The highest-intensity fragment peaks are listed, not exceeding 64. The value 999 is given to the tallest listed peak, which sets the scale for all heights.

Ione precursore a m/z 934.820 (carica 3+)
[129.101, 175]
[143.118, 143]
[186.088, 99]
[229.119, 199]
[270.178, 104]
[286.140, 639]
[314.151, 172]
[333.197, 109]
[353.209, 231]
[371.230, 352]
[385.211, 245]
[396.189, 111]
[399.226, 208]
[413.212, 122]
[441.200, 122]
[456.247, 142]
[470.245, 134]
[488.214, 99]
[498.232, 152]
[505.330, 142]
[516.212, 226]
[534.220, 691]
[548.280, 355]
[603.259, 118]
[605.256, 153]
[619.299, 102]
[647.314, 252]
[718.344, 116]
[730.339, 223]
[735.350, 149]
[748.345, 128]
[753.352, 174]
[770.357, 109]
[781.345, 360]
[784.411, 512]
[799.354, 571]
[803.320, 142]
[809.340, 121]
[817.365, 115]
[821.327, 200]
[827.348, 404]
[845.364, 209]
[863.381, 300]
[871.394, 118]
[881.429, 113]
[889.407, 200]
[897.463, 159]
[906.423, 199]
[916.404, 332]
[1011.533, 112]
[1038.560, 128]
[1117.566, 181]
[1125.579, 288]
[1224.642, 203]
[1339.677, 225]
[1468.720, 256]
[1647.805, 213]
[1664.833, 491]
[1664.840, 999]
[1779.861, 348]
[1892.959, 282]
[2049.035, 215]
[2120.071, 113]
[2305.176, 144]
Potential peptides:
  LDGIVANAGVLDPVEDVNNIHVSQWK: 99%
PTMs: none | Chemical formula: C124H196N34O40 | Calculated mass: 2801.4348 Da | Explained intensity: 45% | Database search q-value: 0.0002 | Measured neutral mass: 2801.438 Da | Order taken from the database: L1-D2, G9-V10, P13-V14, N19-I20, H21-V22, S23-Q24, W25-K26
Fragment matches:
[129.101, 175] <y1-H2O>
[143.118, 143] <?>
[186.088, 99] <?>
[229.119, 199] <b2>
[270.178, 104] <?>
[286.140, 639] <b3>
[314.151, 172] <?>
[333.197, 109] <y2>
[353.209, 231] <?>
[371.230, 352] <a4>
[385.211, 245] <int(DGIV)>
[396.189, 111] <?>
[399.226, 208] <b4>
[413.212, 122] <?>
[441.200, 122] <int(DPVE)>
[456.247, 142] <?>
[470.245, 134] <?>
[488.214, 99] <?>
[498.232, 152] <?>
[505.330, 142] <?>
[516.212, 226] <?>
[534.220, 691] <?>
[548.280, 355] <y4>
[603.259, 118] <?>
[605.256, 153] <?>
[619.299, 102] <?>
[647.314, 252] <?>
[718.344, 116] <?>
[730.339, 223] <?>
[735.350, 149] <?>
[748.345, 128] <?>
[753.352, 174] <?>
[770.357, 109] <?>
[781.345, 360] <?>
[784.411, 512] <y6>
[799.354, 571] <?>
[803.320, 142] <?>
[809.340, 121] <?>
[817.365, 115] <?>
[821.327, 200] <?>
[827.348, 404] <?>
[845.364, 209] <?>
[863.381, 300] <?>
[871.394, 118] <?>
[881.429, 113] <y15-H2O++>
[889.407, 200] <?>
[897.463, 159] <?>
[906.423, 199] <?>
[916.404, 332] <?>
[1011.533, 112] <y8>
[1038.560, 128] <?>
[1117.566, 181] <y20++>
[1125.579, 288] <y9>
[1224.642, 203] <y10>
[1339.677, 225] <y11>
[1468.720, 256] <y12>
[1647.805, 213] <y14-NH3>
[1664.833, 491] <?>
[1664.840, 999] <y14>
[1779.861, 348] <y15>
[1892.959, 282] <y16>
[2049.035, 215] <y18>
[2120.071, 113] <y19>
[2305.176, 144] <y21>

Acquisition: Peptides were generated by digestion with trypsin.